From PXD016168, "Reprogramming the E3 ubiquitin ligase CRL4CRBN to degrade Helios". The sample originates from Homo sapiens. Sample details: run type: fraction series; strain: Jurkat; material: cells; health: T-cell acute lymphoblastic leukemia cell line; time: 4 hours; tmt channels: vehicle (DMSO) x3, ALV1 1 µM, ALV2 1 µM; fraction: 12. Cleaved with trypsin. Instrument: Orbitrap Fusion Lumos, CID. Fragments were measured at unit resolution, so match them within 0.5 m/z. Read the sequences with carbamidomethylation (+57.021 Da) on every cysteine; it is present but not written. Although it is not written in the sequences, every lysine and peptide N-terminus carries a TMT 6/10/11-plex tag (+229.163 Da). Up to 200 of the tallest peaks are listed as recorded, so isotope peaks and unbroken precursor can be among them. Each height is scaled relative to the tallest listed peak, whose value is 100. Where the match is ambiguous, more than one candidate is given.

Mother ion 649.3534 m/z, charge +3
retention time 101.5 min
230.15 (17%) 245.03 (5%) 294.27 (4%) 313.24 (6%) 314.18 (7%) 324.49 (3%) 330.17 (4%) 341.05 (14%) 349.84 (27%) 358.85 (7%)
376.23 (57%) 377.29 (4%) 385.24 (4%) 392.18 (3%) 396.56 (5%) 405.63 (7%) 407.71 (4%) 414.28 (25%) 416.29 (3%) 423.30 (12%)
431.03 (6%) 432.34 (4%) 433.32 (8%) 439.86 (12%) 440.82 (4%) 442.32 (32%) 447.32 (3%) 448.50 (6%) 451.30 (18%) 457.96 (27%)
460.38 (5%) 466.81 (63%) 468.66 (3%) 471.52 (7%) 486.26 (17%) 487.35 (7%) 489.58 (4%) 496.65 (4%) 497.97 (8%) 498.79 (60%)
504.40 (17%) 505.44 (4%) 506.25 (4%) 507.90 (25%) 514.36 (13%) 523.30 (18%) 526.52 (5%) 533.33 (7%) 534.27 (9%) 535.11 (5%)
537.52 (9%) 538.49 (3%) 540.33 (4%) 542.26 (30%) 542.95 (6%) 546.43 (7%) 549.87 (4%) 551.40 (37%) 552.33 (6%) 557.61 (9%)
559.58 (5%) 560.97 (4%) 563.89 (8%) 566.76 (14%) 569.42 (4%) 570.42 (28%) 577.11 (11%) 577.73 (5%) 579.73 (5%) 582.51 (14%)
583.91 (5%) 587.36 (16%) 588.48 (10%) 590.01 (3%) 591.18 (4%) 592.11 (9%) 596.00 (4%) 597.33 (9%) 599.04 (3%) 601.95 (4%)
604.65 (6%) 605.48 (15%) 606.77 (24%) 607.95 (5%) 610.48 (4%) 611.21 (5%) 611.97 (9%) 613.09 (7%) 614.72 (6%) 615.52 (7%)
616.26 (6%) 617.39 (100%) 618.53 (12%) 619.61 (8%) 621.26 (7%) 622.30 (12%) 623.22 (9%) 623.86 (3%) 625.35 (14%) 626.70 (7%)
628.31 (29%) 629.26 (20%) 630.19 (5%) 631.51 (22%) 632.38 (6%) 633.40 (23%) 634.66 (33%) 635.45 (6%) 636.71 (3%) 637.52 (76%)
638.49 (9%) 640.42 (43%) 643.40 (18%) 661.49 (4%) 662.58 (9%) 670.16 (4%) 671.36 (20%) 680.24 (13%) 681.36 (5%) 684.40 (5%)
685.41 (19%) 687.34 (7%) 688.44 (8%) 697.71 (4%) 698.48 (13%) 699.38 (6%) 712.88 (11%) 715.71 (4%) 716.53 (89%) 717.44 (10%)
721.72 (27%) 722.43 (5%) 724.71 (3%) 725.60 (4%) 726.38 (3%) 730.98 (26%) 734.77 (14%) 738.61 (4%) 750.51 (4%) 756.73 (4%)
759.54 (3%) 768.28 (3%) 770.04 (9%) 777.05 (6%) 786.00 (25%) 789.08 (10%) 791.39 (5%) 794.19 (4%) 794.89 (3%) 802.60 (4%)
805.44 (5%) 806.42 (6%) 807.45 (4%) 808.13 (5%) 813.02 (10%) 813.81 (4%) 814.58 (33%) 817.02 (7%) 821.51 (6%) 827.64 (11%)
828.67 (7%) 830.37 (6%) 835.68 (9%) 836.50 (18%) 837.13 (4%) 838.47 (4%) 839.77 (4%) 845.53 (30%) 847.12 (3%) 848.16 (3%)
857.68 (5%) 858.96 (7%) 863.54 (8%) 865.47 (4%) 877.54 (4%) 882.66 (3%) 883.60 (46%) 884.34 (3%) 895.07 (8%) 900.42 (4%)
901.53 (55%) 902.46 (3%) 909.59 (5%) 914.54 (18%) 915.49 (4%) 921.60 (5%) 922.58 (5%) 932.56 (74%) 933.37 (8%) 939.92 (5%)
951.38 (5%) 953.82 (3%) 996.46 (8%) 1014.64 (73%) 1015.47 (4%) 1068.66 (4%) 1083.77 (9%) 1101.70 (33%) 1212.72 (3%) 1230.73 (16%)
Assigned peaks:
| m/z | ion |
|---|---|
| 716.53 | y4 |
| 932.56 | y6 |
| 1014.64 | b8 |
| 466.81 | y6 2+ |
| 498.79 | b8-H2O 2+ |
| 376.23 | y1 |
| 901.53 | b7 |
| 551.40 | b9 2+ |
| 814.58 | b6 |
| 1101.70 | b9 |
| 442.32 | b7-H2O 2+ |
| 845.53 | y5 |
| 570.42 | b4 |
| 786.00 | b13 2+ |
| 507.90 | b8 2+ |
| 631.51 | y9 2+ |
| 671.36 | b11 2+ |
| 685.41 | b5 |
| 451.30 | b7 2+ |
| 914.54 | y6-H2O |
| 523.30 | y7 2+ |
| 504.40 | y2 |
| 1230.73 | b10 |
| 605.48 | y3 |
| 698.48 | y4-H2O |
| 423.30 | y5 2+ |
| 712.88 | b12-H2O 2+ |
| 717.44 | y4 M+1 |
| 662.58 | b11-H2O 2+ |
| 933.37 | y6 M+1 |
| 699.38 | y4-H2O M+1 |
| 1015.47 | b8 M+1 |
| 505.44 | y2 M+1 |
| 377.29 | y1 M+1 |
| 902.46 | b7 M+1 |
Possible sequences:
#1 LGAVDESLSEE(-18.01)TQK	0.60
#2 LGAVDESLSE(-18.01)ETQK	0.15
#3 LGAVDESLSEET(-18.01)QK	0.10
Observed mass: 1945.038 Da